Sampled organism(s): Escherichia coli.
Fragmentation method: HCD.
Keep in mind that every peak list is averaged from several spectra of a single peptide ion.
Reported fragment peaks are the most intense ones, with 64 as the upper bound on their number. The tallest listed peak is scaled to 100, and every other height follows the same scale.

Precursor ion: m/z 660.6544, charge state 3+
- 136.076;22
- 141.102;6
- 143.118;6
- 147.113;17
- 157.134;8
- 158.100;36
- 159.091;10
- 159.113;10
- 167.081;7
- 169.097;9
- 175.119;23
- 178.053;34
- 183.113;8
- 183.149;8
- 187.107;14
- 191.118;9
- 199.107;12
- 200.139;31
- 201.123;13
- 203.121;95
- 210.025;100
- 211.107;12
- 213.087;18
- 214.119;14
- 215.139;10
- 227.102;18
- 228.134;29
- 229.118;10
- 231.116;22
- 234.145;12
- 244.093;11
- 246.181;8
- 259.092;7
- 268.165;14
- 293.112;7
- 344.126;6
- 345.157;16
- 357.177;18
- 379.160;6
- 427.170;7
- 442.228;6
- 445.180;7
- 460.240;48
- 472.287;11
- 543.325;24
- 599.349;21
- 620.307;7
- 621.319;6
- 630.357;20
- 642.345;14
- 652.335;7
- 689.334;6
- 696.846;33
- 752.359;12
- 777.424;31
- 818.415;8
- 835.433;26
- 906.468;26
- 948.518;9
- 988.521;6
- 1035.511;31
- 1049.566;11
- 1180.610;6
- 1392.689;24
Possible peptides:
1. MVN(deam)LEPDMTISKNEMVK (confidence 0.99)
Formula: C83H142N20O29S3 | Calculated monoisotopic mass: 1978.9414 Da | Cleavages seen: 9 of 16 | Source protein: Penicillin-binding protein 1B (mrcB, P02919) | Residues: 110-126
Matched peaks: 147.113 (y1), 203.121 (a2), 231.116 (b2), 246.181 (y2), 344.126 (internal-PDM), 445.180 (internal-PDMT), 620.307 (y5), 696.846 (y12 2+), 752.359 (y13-H2O 2+), 818.415 (y7-NH3), 835.433 (y7), 948.518 (y8), 1049.566 (y9), 1180.610 (y10), 1392.689 (y12)